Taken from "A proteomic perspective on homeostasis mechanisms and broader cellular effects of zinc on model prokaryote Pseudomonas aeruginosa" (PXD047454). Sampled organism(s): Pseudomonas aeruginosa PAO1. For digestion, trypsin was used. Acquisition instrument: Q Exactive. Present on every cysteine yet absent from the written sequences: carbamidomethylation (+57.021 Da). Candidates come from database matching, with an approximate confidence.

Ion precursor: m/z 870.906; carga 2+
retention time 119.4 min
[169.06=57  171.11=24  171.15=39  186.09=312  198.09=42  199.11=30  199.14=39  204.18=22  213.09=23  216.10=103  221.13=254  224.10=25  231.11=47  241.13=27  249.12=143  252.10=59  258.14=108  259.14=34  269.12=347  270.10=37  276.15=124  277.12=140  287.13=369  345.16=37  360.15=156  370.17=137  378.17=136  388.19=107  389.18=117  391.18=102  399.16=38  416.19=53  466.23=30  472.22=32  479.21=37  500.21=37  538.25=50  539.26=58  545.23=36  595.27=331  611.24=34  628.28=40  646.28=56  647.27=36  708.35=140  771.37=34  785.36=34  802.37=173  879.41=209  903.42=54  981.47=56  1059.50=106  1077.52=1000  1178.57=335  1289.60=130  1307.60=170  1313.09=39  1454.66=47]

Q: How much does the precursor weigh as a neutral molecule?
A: 1739.797 Da; that is (m/z − 1.00728) times 2.

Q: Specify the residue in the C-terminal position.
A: The residue is lysine (K).

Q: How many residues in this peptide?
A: 16 amino acid residues.

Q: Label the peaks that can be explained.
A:
276.15 → y2
391.18 → y3
538.25 → y4
595.27 → y5
708.35 → y6
879.41 → y8
1077.52 → y10
539.26 → y10++
1178.57 → y11
1307.60 → y12
1454.66 → y13
186.09 → b2
287.13 → b3
258.14 → y2-H2O
1059.50 → y10-H2O
1289.60 → y12-H2O
169.06 → b2-NH3
269.12 → b3-H2O
270.10 → b3-NH3
416.19 → b4-H2O
545.23 → b5-H2O
646.28 → b6-H2O
647.27 → b6-NH3
259.14 → a3
171.11 → internal-LG
198.09 → internal-NT-H2O
199.11 → internal-TP
216.10 → internal-NT
221.13 → internal-TF-CO
231.11 → internal-TF-H2O
249.12 → internal-TF
277.12 → internal-FE
360.15 → internal-TFE-H2O
370.17 → internal-PTGN
378.17 → internal-TFE
479.21 → internal-TFET

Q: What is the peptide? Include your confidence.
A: ANTFETPTGNLGFDEK
Confidence: near certain
Not ruled out: none

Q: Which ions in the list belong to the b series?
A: b2 and b3.

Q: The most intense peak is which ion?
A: The peak at m/z 1077.52 is y10: the last 10 residues (PTGNLGFDEK), charge 1+.

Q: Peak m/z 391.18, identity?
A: Peak m/z 391.18 -> y3: the last 3 residues (DEK), charge 1+.

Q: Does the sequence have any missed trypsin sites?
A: No missed cleavages.